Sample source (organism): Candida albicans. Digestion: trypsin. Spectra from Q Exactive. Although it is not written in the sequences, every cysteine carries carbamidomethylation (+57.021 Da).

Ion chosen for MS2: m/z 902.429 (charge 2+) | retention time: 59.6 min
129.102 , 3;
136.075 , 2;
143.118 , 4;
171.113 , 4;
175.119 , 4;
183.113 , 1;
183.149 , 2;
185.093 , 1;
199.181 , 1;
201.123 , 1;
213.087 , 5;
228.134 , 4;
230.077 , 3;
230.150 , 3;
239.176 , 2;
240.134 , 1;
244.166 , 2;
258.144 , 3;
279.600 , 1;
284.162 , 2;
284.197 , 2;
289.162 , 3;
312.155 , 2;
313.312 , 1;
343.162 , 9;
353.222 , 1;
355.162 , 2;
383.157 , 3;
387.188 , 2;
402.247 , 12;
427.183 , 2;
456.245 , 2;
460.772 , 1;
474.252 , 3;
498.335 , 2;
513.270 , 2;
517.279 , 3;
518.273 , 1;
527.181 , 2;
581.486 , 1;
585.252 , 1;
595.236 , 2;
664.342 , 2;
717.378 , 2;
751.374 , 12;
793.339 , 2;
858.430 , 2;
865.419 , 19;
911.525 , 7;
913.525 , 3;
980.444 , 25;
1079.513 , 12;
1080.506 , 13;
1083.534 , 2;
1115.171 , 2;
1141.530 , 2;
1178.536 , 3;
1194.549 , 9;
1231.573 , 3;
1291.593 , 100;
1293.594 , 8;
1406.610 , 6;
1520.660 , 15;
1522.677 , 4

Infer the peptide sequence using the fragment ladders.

The precursor m/z of 902.429 at charge 2+ translates to a neutral mass of 1802.843 Da.

y ions in order from the C-terminus, measured from water plus a proton (19.018):
y1 175.119: +156.101 = R
y2 289.162: +114.043 = N
y3 402.247: +113.085 = L/I
y4 517.279: +115.032 = D
y5 664.342: +147.063 = F
y6 751.374: +87.032 = S
y7 865.419: +114.045 = N
y8 980.444: +115.025 = D
y9 1079.513: +99.069 = V
y10 1194.549: +115.036 = D
y11 1291.593: +97.044 = P
y12 1406.610: +115.017 = D
y13 1520.660: +114.050 = N
Subtract the last y ion from the whole peptide (MH+): 283.19 = unidentified residues

Take a proton (1.007) as the start and read the b series from the N-terminus:
b2 171.113: +170.106 = possibly A + V, or G + L/I (order not shown)
b3 284.197: +113.084 = L/I
b5 513.270: +229.073 = possibly D + N (order not shown)

That gives [170.106 Da]LNDPDVDNSFDLNR; these steps do not settle the rest. I and L are not distinguished.

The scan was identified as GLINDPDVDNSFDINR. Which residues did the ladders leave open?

170.106 Da is GL, whose residues add up to 170.106.
Whole peptide: calculated 1802.844 Da, measured 1802.843.

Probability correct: 0.99
Explained peaks: {"1291.593": "y11", "980.444": "y8", "865.419": "y7", "1520.660": "y13", "402.247": "y3", "1079.513": "y9", "751.374": "y6", "343.162": "IND internal", "1194.549": "y10", "1406.610": "y12", "213.087": "DP internal", "143.118": "a2", "171.113": "b2", "228.134": "IN internal", "175.119": "y1", "289.162": "y2", "230.077": "ND internal", "517.279": "y4", "284.197": "b3", "513.270": "b5", "664.342": "y5", "312.155": "PDV internal", "427.183": "DPDV internal", "456.245": "LIND internal", "185.093": "DP-CO internal"}